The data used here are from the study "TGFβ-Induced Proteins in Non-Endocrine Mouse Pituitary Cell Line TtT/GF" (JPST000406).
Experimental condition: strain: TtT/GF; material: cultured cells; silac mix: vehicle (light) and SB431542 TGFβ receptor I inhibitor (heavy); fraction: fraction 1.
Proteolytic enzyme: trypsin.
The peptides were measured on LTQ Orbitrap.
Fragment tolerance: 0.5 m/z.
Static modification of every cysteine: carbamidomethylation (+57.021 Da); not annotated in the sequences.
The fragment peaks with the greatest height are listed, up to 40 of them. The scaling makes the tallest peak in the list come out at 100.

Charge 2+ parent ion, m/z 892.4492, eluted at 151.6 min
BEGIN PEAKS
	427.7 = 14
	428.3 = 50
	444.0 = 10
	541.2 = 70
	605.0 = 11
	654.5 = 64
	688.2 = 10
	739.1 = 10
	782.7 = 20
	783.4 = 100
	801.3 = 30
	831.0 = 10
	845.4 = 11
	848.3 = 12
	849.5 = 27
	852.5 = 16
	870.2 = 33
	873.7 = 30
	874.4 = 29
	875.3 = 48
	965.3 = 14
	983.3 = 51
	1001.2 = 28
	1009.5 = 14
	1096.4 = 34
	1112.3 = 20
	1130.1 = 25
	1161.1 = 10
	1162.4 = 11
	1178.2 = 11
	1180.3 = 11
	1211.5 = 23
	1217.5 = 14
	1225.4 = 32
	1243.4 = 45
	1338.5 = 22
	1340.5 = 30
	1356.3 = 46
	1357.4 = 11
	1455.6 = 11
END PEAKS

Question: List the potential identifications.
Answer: GLGTDEDSLIEIICSR[Label:13C(6)]
Assignment confidence: 0.99
Alternative assignments: none found

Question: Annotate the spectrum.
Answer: y3 +CSR[Label:13C(6)] at 428.3; y4 +I at 541.2; y5 +I at 654.5; y6 +E at 783.4; y8 +LI at 1009.5; y9 +S at 1096.4; y10 +D at 1211.5; y11 +E at 1340.5; y12 +D at 1455.6; b5 at 444.0; b7 +ED at 688.2; b10 +SLI at 1001.2; b12 +EI at 1243.4; b13 +I at 1356.3; b9-H2O at 870.2; b10-H2O at 983.3; b11-H2O at 1112.3; b12-H2O at 1225.4; b13-H2O at 1338.5; b13 iso1 at 1357.4

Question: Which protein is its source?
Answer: Annexin A2 (Anxa2, P07356), residues 120 to 135.